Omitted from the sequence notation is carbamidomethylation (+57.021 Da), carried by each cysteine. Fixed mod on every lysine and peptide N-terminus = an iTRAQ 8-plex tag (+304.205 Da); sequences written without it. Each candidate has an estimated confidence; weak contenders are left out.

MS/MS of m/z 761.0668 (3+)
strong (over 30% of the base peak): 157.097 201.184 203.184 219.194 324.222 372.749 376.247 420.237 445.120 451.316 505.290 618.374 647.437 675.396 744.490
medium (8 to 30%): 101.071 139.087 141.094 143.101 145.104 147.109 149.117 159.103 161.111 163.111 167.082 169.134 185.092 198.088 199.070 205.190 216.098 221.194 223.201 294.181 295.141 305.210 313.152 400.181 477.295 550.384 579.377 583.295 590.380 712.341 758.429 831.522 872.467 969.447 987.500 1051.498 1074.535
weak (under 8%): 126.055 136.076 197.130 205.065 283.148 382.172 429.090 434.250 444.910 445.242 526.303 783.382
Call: AELGM[Oxidation]NDSPSQSPPVK (firm)
Elemental formula: C83[13C]14H161N25[15N]2O33S
Backbone bonds with an ion: 10 of 15
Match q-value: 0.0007
Protein: Propionate--CoA ligase (Acss2, A0A8I6GJ11)
Position in protein: 270-285
Residues the ladder does not order: M5-D7, S8-Q11
Identified fragments:
101.071: immonium Q
157.097: internal SP-CO
167.082: internal SP-H2O
169.134: internal PV-CO
185.092: internal SP
197.130: internal PV
198.088: internal SQ-H2O
205.065: internal GM[Oxidation]
216.098: internal SQ
294.181: internal PPV
295.141: internal PSQ-H2O
305.210: cleaved tag
313.152: internal PSQ
324.222: y3++
372.749: y4++
376.247: b1
400.181: internal SPSQ
451.316: y1
477.295: a2
505.290: b2
550.384: y2
590.380: a3
618.374: b3
647.437: y3
675.396: b4
744.490: y4
758.429: b5-CH4SO
831.522: y5
872.467: b6-CH4SO
987.500: b7-CH4SO
1051.498: b7
1074.535: b8-CH4SO

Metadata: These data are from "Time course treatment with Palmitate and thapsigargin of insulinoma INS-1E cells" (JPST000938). Organism of origin: Rattus rattus. Sample conditions: material: INS-1E insulinoma cells; strain: INS-1E. Peptides were generated by digestion with trypsin. Run on LTQ Orbitrap Velos, fragmented with HCD.